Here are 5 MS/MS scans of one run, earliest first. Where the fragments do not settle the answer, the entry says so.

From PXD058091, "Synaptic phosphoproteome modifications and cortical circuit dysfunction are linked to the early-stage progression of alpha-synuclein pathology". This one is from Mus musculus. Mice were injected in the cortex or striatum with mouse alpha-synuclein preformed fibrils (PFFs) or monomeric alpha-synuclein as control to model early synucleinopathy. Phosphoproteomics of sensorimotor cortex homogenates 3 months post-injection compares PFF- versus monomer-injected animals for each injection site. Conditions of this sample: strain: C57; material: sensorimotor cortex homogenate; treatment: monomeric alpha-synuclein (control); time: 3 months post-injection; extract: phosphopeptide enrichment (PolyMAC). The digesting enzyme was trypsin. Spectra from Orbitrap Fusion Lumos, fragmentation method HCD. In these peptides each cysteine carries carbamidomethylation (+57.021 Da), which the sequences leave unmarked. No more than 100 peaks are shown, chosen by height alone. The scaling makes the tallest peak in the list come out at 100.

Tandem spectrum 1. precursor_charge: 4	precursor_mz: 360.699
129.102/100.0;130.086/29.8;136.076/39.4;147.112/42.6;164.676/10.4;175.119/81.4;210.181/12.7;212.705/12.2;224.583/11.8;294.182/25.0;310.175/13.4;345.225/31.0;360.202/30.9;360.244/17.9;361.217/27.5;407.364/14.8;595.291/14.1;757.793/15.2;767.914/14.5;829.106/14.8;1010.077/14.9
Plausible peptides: no reliable match

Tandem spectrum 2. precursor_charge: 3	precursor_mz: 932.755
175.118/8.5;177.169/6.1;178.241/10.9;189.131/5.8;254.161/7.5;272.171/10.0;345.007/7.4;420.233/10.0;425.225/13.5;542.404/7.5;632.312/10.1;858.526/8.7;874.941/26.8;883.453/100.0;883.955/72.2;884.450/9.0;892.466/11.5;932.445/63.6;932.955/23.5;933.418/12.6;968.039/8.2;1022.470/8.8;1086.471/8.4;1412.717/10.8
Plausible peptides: no peptide assigned

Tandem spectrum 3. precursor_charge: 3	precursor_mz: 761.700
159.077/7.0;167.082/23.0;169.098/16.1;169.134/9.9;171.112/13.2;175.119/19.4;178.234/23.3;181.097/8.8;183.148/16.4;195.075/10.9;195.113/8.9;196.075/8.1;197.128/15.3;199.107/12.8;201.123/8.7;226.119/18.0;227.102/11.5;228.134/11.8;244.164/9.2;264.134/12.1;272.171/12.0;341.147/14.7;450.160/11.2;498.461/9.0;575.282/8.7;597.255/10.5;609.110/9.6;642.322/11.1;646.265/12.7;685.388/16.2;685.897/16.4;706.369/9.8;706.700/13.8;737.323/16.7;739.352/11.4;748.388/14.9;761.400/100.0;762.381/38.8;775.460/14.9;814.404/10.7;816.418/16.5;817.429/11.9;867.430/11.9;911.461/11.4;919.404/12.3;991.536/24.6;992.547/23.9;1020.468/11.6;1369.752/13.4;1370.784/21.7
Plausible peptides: no peptide assigned

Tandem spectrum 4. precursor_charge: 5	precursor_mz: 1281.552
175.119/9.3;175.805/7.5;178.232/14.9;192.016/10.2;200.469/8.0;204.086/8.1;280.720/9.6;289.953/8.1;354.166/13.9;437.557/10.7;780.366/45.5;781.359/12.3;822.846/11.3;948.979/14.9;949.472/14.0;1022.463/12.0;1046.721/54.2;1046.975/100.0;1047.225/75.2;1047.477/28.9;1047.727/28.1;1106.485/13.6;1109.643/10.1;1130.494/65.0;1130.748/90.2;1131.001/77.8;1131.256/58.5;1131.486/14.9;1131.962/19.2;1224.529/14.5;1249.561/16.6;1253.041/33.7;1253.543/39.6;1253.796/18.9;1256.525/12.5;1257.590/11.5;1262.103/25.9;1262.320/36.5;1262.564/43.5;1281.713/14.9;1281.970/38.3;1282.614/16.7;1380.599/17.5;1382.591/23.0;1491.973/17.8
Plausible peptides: unassigned

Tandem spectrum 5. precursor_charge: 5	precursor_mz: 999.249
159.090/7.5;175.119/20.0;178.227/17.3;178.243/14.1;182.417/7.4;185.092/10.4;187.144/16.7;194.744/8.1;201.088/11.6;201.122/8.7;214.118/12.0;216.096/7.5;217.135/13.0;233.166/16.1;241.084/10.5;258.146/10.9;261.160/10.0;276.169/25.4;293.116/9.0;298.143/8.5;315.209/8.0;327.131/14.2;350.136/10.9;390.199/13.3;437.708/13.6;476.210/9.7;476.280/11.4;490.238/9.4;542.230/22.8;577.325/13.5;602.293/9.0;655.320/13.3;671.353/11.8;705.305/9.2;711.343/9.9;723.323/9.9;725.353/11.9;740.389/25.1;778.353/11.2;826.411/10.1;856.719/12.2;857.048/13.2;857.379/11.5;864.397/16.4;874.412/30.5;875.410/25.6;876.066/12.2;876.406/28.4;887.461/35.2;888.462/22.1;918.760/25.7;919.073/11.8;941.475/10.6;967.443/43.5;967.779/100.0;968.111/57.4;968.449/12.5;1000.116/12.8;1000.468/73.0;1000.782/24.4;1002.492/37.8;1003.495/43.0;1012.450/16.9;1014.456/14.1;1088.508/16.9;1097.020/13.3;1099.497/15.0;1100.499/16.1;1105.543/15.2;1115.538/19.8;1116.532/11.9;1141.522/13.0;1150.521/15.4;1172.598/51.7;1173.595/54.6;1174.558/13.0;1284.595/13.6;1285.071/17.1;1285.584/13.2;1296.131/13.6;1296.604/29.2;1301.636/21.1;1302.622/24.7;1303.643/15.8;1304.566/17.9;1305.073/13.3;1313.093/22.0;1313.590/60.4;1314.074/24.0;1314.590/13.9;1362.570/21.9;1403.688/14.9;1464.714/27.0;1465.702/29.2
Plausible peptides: unassigned